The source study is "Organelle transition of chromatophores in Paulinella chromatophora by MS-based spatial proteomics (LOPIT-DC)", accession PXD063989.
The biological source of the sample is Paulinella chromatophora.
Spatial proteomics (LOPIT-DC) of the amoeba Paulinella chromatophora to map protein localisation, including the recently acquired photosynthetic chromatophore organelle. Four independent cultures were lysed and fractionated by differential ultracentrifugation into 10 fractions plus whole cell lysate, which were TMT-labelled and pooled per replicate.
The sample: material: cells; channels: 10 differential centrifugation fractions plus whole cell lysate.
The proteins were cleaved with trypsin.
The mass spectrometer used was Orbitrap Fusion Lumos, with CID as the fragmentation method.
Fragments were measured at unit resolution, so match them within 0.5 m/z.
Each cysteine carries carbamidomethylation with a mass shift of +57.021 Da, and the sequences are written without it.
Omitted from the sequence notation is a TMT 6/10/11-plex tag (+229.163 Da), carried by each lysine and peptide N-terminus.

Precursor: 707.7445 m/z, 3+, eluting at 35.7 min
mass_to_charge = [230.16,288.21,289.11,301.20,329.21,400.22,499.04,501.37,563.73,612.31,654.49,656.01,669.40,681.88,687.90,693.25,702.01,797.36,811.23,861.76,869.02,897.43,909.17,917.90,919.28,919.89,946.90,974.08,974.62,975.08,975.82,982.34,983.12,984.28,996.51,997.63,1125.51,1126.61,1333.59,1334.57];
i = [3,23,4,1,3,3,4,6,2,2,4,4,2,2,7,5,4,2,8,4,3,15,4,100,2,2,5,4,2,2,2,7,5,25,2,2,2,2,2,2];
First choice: VATPAQAQEVHKDLR [high]
PTMs: only the fixed ones | Elemental formula: C87[13C]8H159N25[15N]2O27 | Calculated monoisotopic mass: 2120.2108 Da | Error: +0.4 ppm | Intensity explained: 62% | Backbone bonds with an ion: 8 of 14 | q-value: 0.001 | Precursor neutral mass: 2120.212 Da
Peak labels:
288.21 → y2
329.21 → b1
400.22 → b2
501.37 → b3
669.40 → b5
702.01 → precursor-H2O+++
797.36 → b6
811.23 → y12++
861.76 → y13++
897.43 → y5
917.90 → b13++
974.08 → b14++